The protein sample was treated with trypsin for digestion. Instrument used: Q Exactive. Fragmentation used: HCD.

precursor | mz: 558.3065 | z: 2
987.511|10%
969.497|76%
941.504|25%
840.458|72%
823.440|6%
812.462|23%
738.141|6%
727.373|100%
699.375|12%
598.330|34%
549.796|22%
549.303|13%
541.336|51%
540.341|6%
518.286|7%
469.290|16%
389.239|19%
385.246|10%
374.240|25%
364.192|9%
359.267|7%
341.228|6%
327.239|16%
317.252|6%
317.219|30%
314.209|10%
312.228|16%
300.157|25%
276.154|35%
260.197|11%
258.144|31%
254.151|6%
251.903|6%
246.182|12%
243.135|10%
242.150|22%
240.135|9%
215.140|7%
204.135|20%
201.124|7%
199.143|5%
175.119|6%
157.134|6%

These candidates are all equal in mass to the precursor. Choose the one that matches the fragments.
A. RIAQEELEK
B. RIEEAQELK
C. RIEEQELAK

A, which is RIAQEELEK. A count of matched b and y ions gives 10 for A, 6 for B and 1 for C.

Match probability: 0.98
Peak assignments:
mz,ion
215.140,EL-CO internal
243.135,EL internal
258.144,y2-H2O+
276.154,y2+
341.228,b3+
364.192,b6++
389.239,y3+
469.290,b4+
518.286,y4+
549.303,prec-H2O++
549.796,prec-NH3++
598.330,b5+
699.375,a6+
727.373,b6+
812.462,a7+
823.440,b7-NH3+
840.458,b7+
941.504,y8-H2O+
969.497,b8+